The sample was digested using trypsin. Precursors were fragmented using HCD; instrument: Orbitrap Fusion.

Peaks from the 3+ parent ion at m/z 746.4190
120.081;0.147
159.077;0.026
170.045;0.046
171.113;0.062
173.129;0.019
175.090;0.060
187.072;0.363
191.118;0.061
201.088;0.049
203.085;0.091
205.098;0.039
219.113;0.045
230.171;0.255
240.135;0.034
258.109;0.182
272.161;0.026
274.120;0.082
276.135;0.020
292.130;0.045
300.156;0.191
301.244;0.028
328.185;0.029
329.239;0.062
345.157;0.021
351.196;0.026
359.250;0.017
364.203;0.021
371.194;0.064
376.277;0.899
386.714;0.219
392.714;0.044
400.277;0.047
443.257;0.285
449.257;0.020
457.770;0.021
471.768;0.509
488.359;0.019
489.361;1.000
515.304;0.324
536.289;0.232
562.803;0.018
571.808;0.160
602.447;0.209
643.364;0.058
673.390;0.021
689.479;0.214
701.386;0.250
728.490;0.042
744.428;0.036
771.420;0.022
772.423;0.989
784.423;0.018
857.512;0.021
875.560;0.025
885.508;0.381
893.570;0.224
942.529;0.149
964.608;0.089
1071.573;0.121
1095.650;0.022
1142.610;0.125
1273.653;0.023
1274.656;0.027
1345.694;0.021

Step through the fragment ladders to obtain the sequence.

The precursor ion (m/z 746.4190, charge 3+) has a neutral mass of 2236.235 Da.

y fragments, read from the C-terminus, starting with one water and one proton (19.018):
y1 376.277: +357.259 = K(+229.16)
y2 489.361: +113.084 = L/I
y3 602.447: +113.086 = L/I
y4 689.479: +87.032 = S
y6 893.570: +204.091 = a gap (could be F + G, in either order)
y7 964.608: +71.038 = A
y8 1095.650: +131.042 = M
Interval from the last y ion to the full peptide (MH+): 1141.59 = unidentified residues

b series, read from the N-terminus, beginning at a proton (1.007):
b1 329.239: +328.232 = V with the terminal +229.16
b2 400.277: +71.038 = A
b3 515.304: +115.027 = D
b4 701.386: +186.082 = W
b5 772.423: +71.037 = A
b6 885.508: +113.085 = L/I
b7 942.529: +57.021 = G
b8 1071.573: +129.044 = E
b9 1142.610: +71.037 = A
b10 1273.653: +131.043 = M

These singly charged ions give only part of the sequence: (tmt)-VADWALGEAMA<gap 204.091>SLLK(tmt). Read L as L or I.

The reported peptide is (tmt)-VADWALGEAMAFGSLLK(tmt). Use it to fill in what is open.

FG accounts for the 204.091 gap (calc. 204.090).
Its calculated mass is 2236.233 Da, and the precursor gives 2236.235.

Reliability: 0.99
Explained peaks:
489.36 → y2
772.42 → b5
376.28 → y1
885.51 → b6
187.07 → internal AD
515.30 → b3
230.17 → intact tag
701.39 → b4
893.57 → y6
689.48 → y4
602.45 → y3
300.16 → internal LGE
258.11 → internal GEA
942.53 → b7
120.08 → imm F
1142.61 → b9
1071.57 → b8
203.09 → internal AM
964.61 → y7
274.12 → internal FGS-H2O
371.19 → internal ALGE
171.11 → internal LG
329.24 → b1
191.12 → internal AF-CO
175.09 → internal AM-CO
201.09 → internal EA
400.28 → b2
292.13 → internal FGS
219.11 → internal AF
728.49 → y5-H2O
205.10 → internal FG
744.43 → a5
301.24 → a1
1274.66 → b10 isotope
159.08 → internal AD-CO
875.56 → y6-H2O
1273.65 → b10
1095.65 → y8
857.51 → a6
673.39 → a4
276.14 → internal AFG
359.25 → y1-NH3